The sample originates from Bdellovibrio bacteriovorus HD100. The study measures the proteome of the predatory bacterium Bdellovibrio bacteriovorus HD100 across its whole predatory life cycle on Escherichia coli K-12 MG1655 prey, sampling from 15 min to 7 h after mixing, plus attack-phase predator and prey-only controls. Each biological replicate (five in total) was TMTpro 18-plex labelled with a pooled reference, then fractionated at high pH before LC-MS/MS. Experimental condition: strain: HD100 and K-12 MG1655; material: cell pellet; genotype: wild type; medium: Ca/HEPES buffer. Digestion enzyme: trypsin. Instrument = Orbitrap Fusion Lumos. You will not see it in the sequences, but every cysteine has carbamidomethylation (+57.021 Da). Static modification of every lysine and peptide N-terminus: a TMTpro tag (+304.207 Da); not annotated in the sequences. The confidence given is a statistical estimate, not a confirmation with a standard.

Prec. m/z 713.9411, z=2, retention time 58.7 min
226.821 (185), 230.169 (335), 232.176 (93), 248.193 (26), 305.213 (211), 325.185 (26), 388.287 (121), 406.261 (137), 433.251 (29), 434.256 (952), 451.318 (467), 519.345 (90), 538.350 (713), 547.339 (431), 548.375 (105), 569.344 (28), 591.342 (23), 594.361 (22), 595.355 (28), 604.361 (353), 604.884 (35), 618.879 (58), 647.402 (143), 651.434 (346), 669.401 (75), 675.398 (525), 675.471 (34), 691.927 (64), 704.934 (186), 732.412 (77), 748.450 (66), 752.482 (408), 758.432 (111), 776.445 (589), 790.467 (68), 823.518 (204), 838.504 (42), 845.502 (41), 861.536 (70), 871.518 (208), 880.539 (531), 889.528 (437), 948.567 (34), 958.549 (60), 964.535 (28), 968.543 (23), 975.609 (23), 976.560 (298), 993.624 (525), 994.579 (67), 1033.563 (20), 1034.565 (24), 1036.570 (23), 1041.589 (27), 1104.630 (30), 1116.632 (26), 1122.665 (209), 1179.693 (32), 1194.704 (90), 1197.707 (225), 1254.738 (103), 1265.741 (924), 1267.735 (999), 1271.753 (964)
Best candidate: ELGATLSK (confidence 50%); EIGATLSK (confidence 50%)
I/L variants: identical fragment masses.
Neutral mass: 1425.868 Da
Identified fragments under the best match: tag ion at 305.213, a1 at 406.261, b1 at 434.256, y1 at 451.318, a2 at 519.345, y2 at 538.350, b2 at 547.339, b3 at 604.361, a4 at 647.402, y3 at 651.434, b4 at 675.398, precursor-H2O++ at 704.934, a5 at 748.450, y4 at 752.482, b5-H2O at 758.432, b5 at 776.445, y5 at 823.518, a6 at 861.536, b6-H2O at 871.518, y6 at 880.539, b6 at 889.528, a7 at 948.567, b7-H2O at 958.549, y7-H2O at 975.609, b7 at 976.560, y7 at 993.624